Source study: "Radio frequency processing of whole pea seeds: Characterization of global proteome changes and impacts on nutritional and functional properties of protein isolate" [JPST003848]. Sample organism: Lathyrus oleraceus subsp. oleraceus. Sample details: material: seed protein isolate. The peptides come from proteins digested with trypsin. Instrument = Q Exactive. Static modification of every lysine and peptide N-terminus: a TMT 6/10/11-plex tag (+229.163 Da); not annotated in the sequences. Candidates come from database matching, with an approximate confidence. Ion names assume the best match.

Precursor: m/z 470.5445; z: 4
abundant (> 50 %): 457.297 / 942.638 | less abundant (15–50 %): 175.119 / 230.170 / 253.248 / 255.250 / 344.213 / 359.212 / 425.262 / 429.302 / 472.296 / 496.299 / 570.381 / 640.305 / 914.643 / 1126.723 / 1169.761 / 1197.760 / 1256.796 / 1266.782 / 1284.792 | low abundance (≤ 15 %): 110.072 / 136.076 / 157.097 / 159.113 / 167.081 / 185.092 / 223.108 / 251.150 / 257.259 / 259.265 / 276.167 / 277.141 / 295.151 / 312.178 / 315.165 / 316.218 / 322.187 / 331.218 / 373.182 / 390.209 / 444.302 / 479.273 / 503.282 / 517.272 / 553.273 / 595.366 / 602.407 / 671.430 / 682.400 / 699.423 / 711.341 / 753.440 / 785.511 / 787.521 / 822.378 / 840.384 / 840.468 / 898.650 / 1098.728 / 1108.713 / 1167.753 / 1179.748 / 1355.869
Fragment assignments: y1+ +R 175.119, y2+ +H 312.178, y3+ +L 425.262, y4+ +A 496.299, y5+ +V 595.366, y6+ +S 682.400, y7+ +A 753.440, y8+ +S 840.468, b1+ +E 359.212, b2+ +L 472.296, b4+ +LK 942.638, b6+ +PS 1126.723, b7+ +A 1197.760, b8+ +S 1284.792, y2-NH3+ 295.151, y4-NH3+ 479.273, b6-H2O+ 1108.713, b7-H2O+ 1179.748, b8-H2O+ 1266.782, a1+ 331.218, a2+ 444.302, a4+ 914.643, a6+ 1098.728, a7+ 1169.761, a8+ 1256.796, int(PS-CO) 157.097, int(PS-H2O) 167.081, int(PS) 185.092, int(LH) 251.150, int(ALH) 322.187, imm H 110.072, cleaved tag 230.170
Suggested sequence: ELLKPSASVALHR
Match confidence: very strong, 99%
Chemical formula: C79[13C]8H149N21[15N]2O22 | Explained intensity: 59% | Cleavages seen: 11 of 12
Probably co-isolated: NILEASYNTR, charge 3, m/z 470.59; its peaks: y2+ 276.167, y3+ 390.209, b2+ 457.297, y4+ 553.273, b3+ 570.381, y5+ 640.305, b4+ 699.423, y6+ 711.341, y7+ 840.384